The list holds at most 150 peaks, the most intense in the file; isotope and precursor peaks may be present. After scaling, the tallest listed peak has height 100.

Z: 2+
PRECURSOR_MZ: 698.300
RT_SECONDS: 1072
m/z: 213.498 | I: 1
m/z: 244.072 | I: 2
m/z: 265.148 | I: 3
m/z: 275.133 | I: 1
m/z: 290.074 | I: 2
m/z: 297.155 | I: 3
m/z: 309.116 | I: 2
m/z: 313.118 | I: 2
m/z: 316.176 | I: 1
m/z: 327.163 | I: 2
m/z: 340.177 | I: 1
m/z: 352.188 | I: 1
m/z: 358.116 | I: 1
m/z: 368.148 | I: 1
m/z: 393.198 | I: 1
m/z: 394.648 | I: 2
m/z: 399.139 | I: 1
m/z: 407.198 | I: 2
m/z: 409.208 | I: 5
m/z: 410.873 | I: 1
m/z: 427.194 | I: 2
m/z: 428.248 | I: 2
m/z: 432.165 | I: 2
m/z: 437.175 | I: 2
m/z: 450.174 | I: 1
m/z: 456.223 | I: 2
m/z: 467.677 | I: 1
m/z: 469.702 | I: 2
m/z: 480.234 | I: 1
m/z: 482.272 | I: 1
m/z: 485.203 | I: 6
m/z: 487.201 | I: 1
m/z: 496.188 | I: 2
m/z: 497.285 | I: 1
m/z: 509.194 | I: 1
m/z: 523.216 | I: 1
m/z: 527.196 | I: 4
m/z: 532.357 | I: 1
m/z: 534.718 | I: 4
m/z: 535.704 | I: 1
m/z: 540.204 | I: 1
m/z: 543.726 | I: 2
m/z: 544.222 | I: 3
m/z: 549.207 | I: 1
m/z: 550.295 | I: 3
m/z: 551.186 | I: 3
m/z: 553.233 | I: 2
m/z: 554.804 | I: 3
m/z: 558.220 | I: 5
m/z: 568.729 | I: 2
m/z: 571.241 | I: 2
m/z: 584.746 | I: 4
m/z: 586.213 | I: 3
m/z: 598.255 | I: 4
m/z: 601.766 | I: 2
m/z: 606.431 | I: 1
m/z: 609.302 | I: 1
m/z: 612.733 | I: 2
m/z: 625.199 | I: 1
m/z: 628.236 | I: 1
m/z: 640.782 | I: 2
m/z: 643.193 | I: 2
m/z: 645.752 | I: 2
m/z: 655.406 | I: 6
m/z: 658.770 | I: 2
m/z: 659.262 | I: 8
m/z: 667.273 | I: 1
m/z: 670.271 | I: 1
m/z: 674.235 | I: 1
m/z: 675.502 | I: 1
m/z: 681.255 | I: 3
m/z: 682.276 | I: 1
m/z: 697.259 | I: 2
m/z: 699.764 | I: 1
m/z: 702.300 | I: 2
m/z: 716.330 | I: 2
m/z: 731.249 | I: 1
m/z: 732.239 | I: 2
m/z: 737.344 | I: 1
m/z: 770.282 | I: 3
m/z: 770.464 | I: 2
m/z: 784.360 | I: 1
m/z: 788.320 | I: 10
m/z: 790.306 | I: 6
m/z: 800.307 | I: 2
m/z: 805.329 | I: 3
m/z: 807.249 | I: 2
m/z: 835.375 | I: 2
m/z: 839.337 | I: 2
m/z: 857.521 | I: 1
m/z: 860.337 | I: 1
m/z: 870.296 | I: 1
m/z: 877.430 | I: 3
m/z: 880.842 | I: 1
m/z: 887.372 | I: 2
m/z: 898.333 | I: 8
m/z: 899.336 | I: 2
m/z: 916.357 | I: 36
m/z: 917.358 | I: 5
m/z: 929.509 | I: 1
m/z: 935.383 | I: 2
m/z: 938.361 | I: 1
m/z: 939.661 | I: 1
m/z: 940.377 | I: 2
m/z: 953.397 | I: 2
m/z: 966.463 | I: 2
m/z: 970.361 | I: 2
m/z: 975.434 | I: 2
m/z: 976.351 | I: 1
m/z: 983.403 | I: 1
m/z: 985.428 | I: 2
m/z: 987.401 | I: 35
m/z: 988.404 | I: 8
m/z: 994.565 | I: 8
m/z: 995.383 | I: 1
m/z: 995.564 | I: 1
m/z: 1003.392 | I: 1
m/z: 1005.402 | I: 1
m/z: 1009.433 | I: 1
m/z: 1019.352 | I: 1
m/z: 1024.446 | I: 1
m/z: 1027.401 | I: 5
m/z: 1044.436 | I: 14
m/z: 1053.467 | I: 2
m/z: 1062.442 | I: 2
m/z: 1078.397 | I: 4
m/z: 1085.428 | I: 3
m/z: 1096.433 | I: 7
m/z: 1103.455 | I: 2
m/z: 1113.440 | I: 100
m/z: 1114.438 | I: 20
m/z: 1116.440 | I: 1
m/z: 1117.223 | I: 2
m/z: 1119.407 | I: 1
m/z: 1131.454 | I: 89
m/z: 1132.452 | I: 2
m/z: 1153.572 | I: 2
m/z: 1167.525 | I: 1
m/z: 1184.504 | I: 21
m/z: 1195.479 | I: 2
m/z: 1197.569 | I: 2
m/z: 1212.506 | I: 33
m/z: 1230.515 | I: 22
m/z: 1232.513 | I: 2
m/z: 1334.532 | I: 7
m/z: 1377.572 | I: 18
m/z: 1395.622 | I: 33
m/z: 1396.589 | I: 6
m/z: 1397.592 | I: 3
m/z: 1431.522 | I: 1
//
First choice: KQDDGDEQAGSVF - 0.99
Mods: none; Chemical formula: C57H86N16O25; Calculated mass: 1394.5950 Da; Intensity explained: 56%; Source protein: V-type proton ATPase catalytic subunit A (PDIGIT_LOCUS2931, A0A9W4XRC1); Residues: 97-109; Taxon: Periconia digitata; Observed mass: 1394.585 Da
Fragment matches:
ion	m/z
y3	352.188
y4	409.208
y7	737.344
b6	659.262
b7	788.320
b8	916.357
b9	987.401
b10	1044.436
b11	1131.454
b12	1230.515
b7-H2O	770.282
b8-NH3++	450.174
b9-NH3	970.361
b9-H2O++	485.203
b10-NH3	1027.401
b11-H2O	1113.440
b12-H2O	1212.506
a11	1103.455
b8 M+1	917.358
b9 M+1	988.404
b11-H2O M+1	1114.438
b11 M+1	1132.452

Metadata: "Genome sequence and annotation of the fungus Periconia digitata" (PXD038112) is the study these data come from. The sample comes from Periconia digitata. Sample conditions: strain: Y3 (CNCM I-4278); material: mycelium. Enzymatic digestion was performed using trypsin. MS/MS acquired on timsTOF Pro.